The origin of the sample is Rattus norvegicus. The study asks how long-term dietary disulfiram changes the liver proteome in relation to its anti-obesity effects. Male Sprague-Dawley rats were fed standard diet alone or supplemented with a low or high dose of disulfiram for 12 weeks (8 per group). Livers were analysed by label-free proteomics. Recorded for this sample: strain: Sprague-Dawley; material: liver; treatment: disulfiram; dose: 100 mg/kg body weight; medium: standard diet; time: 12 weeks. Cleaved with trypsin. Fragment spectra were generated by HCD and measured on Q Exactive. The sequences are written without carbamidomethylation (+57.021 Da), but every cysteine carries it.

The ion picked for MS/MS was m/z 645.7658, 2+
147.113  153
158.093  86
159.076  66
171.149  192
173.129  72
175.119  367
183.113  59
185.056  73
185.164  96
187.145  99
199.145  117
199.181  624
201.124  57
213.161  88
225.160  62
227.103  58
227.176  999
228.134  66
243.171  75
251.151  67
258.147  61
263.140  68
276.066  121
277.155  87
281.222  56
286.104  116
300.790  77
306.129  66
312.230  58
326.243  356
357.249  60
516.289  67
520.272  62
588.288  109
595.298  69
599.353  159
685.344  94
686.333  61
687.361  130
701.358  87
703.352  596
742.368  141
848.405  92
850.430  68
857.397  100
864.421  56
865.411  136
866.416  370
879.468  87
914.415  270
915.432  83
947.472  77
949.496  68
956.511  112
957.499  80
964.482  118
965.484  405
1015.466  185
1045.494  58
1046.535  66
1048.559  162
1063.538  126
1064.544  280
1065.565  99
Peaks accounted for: 175.119 is y1 +R | 595.298 is y4 +CLF | 742.368 is y5 +F | 857.397 is y6 +N[+0.9840] | 914.415 is y7 +G | 1015.466 is y8 +T | 276.066 is b2 +DC | 158.093 is y1-NH3
Call: DCTGN[+0.9840]FCLFR
Assignment confidence: fairly confident
Modified residues: deamidation on N5
Molecular formula: C54H79N15O18S2
Theoretical neutral mass: 1289.5169 Da
Precursor error: +0.1 ppm
Matched intensity: 14%
Bond coverage: 6 of 9
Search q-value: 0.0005
Neutral mass: 1289.517 Da
Residues the ladder does not order: D1-C2, C7-F9